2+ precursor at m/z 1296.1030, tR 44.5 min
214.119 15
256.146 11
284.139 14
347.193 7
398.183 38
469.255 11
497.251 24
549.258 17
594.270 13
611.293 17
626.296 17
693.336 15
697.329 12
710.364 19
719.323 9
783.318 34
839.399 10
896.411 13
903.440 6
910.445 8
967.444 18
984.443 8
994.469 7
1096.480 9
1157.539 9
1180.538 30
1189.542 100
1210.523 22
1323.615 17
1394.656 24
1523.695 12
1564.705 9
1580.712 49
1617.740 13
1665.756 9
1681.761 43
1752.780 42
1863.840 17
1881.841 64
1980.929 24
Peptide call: VNPWNVEATGEALNEALSM(ox)SDAEK
Chance of being right: 0.99
PTMs: oxidation on M19; Chemical formula: C109H171N29O42S; Explained intensity: 95%; Precursor neutral mass: 2590.191 Da; Order not fixed by the main ion series: V1-N2, P3-W4, S18-M19, S20-D21, A22-K24
Annotated peaks: [(1189.542, "y22++"), (1881.841, "y18"), (1580.712, "y15"), (1681.761, "y16"), (1752.780, "y17"), (398.183, "int(NPW)"), (783.318, "y7"), (1180.538, "b11-NH3"), (1980.929, "y19"), (1394.656, "y13"), (497.251, "b4"), (1210.523, "y11"), (710.364, "b6"), (967.444, "y9"), (549.258, "y5"), (611.293, "b5"), (1323.615, "y12"), (1863.840, "y18-H2O"), (626.296, "int(PWNVE)"), (693.336, "b6-NH3"), (214.119, "b2"), (284.139, "int(PW)"), (896.411, "y8"), (594.270, "b5-NH3"), (697.329, "int(PWNVEA)"), (1523.695, "y14"), (256.146, "int(PW-CO)"), (469.255, "a4"), (839.399, "b7"), (1157.539, "y22-CH4SO++"), (719.323, "y7-CH4SO"), (1096.480, "y10"), (910.445, "b8"), (994.469, "b9-NH3"), (347.193, "y3"), (903.440, "y9-CH4SO")]

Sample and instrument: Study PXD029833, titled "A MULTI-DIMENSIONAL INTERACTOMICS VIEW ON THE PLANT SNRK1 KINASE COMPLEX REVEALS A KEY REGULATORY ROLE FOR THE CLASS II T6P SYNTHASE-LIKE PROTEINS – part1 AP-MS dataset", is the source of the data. This one is from Arabidopsis thaliana. For digestion, trypsin was used.